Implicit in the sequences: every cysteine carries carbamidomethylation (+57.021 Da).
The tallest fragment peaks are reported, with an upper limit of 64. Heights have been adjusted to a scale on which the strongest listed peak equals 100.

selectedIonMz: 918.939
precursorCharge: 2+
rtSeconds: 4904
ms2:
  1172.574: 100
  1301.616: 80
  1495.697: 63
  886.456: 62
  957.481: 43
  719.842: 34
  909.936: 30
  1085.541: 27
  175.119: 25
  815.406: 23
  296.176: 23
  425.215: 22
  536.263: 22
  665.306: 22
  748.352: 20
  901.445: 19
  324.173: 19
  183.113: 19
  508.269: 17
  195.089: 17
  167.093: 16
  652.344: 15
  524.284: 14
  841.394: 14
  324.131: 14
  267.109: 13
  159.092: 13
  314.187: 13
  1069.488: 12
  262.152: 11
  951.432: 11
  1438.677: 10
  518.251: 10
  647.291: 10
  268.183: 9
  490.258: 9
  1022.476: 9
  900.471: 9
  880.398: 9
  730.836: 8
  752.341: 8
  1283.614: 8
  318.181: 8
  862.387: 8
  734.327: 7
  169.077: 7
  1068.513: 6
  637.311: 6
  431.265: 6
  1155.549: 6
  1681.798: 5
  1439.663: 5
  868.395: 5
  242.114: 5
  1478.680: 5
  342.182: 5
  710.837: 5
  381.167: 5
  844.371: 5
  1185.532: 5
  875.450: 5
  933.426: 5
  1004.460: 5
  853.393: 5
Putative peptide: [Acetyl]-LWGHESQAAYQVYSR, 0.85 / something else, 0.15
Modified residues: acetylation on the N-terminus
Chemical formula: C83H117N23O25
Monoisotopic mass: 1835.8591 Da
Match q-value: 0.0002
From protein: Beta-hexosaminidase (BmGlcNAcase2, A4PHN7)
Residues: 495-509
What each peak is: 159.092 is immonium W, 167.093 is GH-CO internal, 175.119 is y1, 195.089 is GH internal, 262.152 is y2, 267.109 is HE internal, 314.187 is a2, 324.131 is GHE internal, 324.173 is b2-H2O, 342.182 is b2, 381.167 is WGH internal, 425.215 is y3, 508.269 is a4, 518.251 is b4-H2O, 524.284 is y4, 536.263 is b4, 637.311 is a5, 647.291 is b5-H2O, 652.344 is y5, 665.306 is b5, 710.837 is y12-H2O++, 719.842 is y12++, 734.327 is b6-H2O, 748.352 is y13++, 752.341 is b6, 815.406 is y6, 841.394 is y14++, 862.387 is b7-H2O, 880.398 is b7, 909.936 is parent-H2O++, 933.426 is b8-H2O, 951.432 is b8, 957.481 is y8, 1004.460 is b9-H2O, 1022.476 is b9, 1068.513 is y9-NH3, 1085.541 is y9, 1155.549 is y10-NH3, 1172.574 is y10, 1185.532 is b10, 1283.614 is y11-H2O, 1301.616 is y11, 1438.677 is y12, 1478.680 is y13-NH3, 1495.697 is y13

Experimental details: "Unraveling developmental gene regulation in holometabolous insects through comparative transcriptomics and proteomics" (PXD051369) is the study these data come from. Source organism: Bombyx mori. Sample details: material: whole animal; time: pupa, day 3 post-pupation; stage: pupa. The digestion used trypsin. The instrument was Orbitrap Exploris 480, and the fragmentation method was HCD.